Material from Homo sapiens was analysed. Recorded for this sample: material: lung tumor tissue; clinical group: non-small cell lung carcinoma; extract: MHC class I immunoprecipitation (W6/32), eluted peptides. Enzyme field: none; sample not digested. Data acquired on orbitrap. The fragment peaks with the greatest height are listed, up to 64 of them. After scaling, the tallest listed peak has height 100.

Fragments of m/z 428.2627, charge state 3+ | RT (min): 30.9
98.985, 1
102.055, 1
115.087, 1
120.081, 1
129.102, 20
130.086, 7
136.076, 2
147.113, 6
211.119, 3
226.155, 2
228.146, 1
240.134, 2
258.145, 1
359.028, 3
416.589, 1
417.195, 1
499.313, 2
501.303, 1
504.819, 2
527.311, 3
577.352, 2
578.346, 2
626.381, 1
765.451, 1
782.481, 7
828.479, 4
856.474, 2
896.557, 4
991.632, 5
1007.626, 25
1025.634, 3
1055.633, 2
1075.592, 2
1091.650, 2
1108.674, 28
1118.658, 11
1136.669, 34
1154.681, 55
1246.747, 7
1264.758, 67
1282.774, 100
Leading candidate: ARWLVRPKEK
Assignment confidence: almost certain
Could also be: -
Modifications: none; Precursor error: -0.5 ppm; Intensity explained: 60%; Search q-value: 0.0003; Protein: Retinol dehydrogenase 10 (RDH10, Q8IZV5); Location: 23-32; Taxon: Homo sapiens; Order not fixed by the main ion series: A1-R2, W3-L4, P7-K8
Fragment ions: 102.055 immonium E | 129.102 y1-H2O | 130.086 y1-NH3 | 147.113 y1 | 211.119 b2-NH3 | 228.146 b2 | 258.145 y2-H2O | 499.313 a4 | 501.303 y4 | 527.311 b4 | 626.381 b5 | 765.451 b6-NH3 | 782.481 b6 | 1007.626 b8 | 1055.633 y8 | 1108.674 a9 | 1118.658 b9-H2O | 1136.669 b9 | 1282.774 p